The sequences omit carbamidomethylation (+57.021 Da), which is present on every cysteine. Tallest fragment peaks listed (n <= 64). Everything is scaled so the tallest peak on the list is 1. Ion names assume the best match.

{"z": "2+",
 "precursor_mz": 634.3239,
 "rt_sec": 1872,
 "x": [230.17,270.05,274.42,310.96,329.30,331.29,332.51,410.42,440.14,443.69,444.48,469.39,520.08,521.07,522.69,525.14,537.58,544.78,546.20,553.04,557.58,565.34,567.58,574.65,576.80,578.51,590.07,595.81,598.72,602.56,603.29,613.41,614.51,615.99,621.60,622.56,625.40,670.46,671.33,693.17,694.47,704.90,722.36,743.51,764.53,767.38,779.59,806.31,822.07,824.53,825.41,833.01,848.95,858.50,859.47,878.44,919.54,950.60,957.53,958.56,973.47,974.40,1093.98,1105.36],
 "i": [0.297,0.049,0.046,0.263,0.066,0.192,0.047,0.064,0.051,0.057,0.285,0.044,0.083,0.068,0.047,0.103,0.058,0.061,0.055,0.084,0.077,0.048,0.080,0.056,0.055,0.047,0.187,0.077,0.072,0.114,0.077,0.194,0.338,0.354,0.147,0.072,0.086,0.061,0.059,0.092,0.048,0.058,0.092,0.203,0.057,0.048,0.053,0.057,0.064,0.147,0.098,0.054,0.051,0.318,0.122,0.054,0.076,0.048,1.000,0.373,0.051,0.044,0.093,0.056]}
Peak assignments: 274.42 -> y2 +VR | 331.29 -> y3 +G | 444.48 -> y4 +L | 557.58 -> y5 +I | 614.51 -> y6 +G | 743.51 -> y7 +E | 858.50 -> y8 +D | 957.53 -> y9 +V | 553.04 -> y10(2+) +M(ox) | 310.96 -> b2 +YM(ox) | 410.42 -> b3 +V | 525.14 -> b4 +D | 824.53 -> b7 +EGI | 693.17 -> b6-H2O | 806.31 -> b7-H2O | 919.54 -> b8-H2O | 625.40 -> parent-H2O(2+) | 825.41 -> b7 13C | 859.47 -> y8 13C | 958.56 -> y9 13C
Top candidate: YM(ox)VDEGILGVR
Match confidence: very strong
Mass error: +4.3 ppm; Explained intensity: 53%; Bond coverage: 9 of 10; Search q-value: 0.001; Neutral mass: 1266.633 Da

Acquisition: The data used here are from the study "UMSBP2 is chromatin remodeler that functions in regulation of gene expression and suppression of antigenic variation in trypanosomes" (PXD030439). The sample derives from Trypanosoma brucei. Experimental condition: material: cell lysate; treatment: affinity pull-down with TbUMSBP2 bait; extract: high-salt eluate, SDS-PAGE gel band, tryptic digest. Proteins were digested with trypsin. Fragment spectra were generated by CID and measured on LTQ Orbitrap. The fragment scans are low resolution (about ±0.5 m/z).